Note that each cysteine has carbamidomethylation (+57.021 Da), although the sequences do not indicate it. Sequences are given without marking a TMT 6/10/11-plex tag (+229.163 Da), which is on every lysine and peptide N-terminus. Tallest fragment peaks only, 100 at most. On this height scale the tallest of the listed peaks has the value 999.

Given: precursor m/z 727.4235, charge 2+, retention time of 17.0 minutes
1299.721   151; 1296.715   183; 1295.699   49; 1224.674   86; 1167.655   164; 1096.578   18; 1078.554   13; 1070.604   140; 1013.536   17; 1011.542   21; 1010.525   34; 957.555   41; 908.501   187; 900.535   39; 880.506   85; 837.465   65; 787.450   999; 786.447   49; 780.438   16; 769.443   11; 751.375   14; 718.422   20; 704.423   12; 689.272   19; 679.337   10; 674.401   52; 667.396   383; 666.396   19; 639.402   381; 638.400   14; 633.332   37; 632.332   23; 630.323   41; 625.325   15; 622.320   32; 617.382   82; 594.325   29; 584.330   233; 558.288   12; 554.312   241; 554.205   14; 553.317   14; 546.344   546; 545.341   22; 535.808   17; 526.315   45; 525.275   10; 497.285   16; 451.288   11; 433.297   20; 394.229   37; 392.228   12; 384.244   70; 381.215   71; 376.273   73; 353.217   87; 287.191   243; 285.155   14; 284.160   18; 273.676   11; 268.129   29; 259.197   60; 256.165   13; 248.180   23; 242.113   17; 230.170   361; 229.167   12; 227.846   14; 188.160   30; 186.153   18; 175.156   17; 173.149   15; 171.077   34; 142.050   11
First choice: GPP[+15.9949]GIP[+15.9949]GAP[+15.9949]GK - 0.90
Calculated monoisotopic mass: 1452.8342 Da | Intensity explained: 79% | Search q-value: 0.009 | Measured neutral mass: 1452.832 Da
Marked peaks: int P[+15.9949]G (171.077); whole tag (230.170); int P[+15.9949]GA (242.113); a1 (259.197); int PP[+15.9949]G (268.129); int P[+15.9949]GI (284.160); b1 (287.191); y1 (376.273); int PP[+15.9949]GI (381.215); b2 (384.244); y6++ (394.229); y2 (433.297); a4 (526.315); y9++ (535.808); y3 (546.344); b4 (554.312); y10++ (584.330); y4 (617.382); a5 (639.402); b5 (667.396); y5 (674.401); prec-H2O++ (718.422); b6 (780.438); y6 (787.450); b7 (837.465); a8 (880.506); y7 (900.535); b8 (908.501); y8 (957.555); y9 (1070.604); y10 (1167.655)

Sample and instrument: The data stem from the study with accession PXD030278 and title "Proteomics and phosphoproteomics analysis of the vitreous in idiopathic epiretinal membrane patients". The material is from Homo sapiens. Conditions of this sample: material: vitreous humor. Enzyme used for proteolysis: trypsin. Data were collected with HCD fragmentation on Orbitrap Exploris 480.